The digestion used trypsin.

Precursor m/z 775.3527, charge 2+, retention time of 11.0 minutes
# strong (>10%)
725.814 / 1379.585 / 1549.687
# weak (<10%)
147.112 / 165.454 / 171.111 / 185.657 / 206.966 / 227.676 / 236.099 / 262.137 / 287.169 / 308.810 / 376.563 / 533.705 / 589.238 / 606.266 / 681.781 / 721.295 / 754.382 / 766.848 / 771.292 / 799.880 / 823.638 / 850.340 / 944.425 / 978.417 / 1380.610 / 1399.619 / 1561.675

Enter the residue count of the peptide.
14 amino acid residues.

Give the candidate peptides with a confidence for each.
1) VASGEQKEDQSEDK (99%)

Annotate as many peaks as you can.
1549.687 -> prec, 1379.585 -> y12, 725.814 -> y13 2+, 147.112 -> y1, 850.340 -> y7, 589.238 -> y5-NH3, 681.781 -> y12-NH3 2+, 262.137 -> y2, 944.425 -> b9, 721.295 -> y6, 606.266 -> y5, 171.111 -> b2

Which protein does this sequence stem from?
Transforming growth factor beta-1-induced transcript 1 protein (TGFB1I1, O43294), residues 120 to 133.

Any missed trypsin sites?
1, after K7.